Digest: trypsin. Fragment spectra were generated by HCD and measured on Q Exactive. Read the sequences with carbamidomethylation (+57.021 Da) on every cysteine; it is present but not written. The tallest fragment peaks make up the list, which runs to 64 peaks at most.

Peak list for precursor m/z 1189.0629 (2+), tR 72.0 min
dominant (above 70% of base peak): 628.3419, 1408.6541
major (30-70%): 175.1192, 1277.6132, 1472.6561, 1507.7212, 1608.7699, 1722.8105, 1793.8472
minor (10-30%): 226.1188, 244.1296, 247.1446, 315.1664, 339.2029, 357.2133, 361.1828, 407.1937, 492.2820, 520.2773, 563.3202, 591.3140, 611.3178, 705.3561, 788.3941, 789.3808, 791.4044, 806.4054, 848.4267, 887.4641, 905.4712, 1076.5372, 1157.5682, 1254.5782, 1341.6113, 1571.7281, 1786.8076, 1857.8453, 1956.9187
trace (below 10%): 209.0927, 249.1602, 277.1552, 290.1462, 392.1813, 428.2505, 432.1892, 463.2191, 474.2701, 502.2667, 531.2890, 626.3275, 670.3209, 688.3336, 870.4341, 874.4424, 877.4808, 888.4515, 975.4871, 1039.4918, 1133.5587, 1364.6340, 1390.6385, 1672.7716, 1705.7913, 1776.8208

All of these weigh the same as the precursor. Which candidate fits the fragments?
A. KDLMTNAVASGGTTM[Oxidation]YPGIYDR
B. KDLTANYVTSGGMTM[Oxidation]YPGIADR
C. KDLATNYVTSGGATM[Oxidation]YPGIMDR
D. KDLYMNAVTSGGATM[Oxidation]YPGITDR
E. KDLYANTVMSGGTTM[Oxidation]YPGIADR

The answer is E. Matched b and y ions: 4 for A, 14 for B, 12 for C, 8 for D and 22 for E.

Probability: 99%
Labelled peaks:
* 175.12 = y1
* 226.12 = b2-H2O
* 244.13 = b2
* 249.16 = internal LY-CO
* 277.16 = internal LY
* 290.15 = y2
* 315.17 = internal NTV
* 339.20 = b3-H2O
* 357.21 = b3
* 361.18 = y3
* 392.18 = internal DLY
* 463.22 = internal DLYA
* 474.27 = y4
* 492.28 = a4
* 502.27 = b4-H2O
* 520.28 = b4
* 531.29 = y5
* 563.32 = a5
* 591.31 = b5
* 611.32 = y6-NH3
* 628.34 = y6
* 688.33 = b6-NH3
* 705.36 = b6
* 788.39 = b7-H2O
* 789.38 = b7-NH3
* 791.40 = y7
* 806.41 = b7
* 874.44 = y8-CH4SO
* 877.48 = a8
* 887.46 = b8-H2O
* 888.45 = b8-NH3
* 905.47 = b8
* 975.49 = y9-CH4SO
* 1039.49 = y9
* 1076.54 = y10-CH4SO
* 1133.56 = y11-CH4SO
* 1254.58 = y12
* 1277.61 = y13-CH4SO
* 1341.61 = y13
* 1408.65 = y14-CH4SO
* 1472.66 = y14
* 1507.72 = y15-CH4SO
* 1571.73 = y15
* 1608.77 = y16-CH4SO
* 1672.77 = y16
* 1722.81 = y17-CH4SO
* 1786.81 = y17
* 1793.85 = y18-CH4SO
* 1857.85 = y18
* 1956.92 = y19-CH4SO